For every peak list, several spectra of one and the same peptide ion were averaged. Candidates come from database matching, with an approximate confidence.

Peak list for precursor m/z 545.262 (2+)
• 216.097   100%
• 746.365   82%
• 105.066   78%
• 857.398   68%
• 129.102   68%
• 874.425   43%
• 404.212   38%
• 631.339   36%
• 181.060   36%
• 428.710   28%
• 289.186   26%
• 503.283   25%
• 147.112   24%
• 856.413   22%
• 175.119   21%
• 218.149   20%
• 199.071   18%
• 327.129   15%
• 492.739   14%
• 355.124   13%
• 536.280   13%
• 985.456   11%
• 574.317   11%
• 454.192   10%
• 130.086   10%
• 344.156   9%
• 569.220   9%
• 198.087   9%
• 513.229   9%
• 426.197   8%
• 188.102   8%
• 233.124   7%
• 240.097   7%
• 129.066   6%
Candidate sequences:
  SQQN[+0.9840]GAVDAAK | 0.99
Share of listed intensity explained: 77%; Bonds covered: 9 of 10; Source protein: Outer-membrane lipoprotein carrier protein (lolA, P61316); Organism: Escherichia coli; Residues whose order the peaks leave open: S1-Q2
Fragment assignments:
mz,ion
147.112,y1
218.149,y2
289.186,y3
404.212,y4
503.283,y5
574.317,y6
631.339,y7
746.365,y8
874.425,y9
216.097,b2
344.156,b3
129.102,y1-H2O
130.086,y1-NH3
856.413,y9-H2O
857.398,y9-NH3
428.710,y9-H2O 2+
985.456,y10-NH3
492.739,y10-H2O 2+
198.087,b2-H2O
199.071,b2-NH3
327.129,b3-NH3
188.102,a2
129.066,int(GA)

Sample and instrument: Taxonomy: Escherichia coli. Method used for fragmentation: HCD.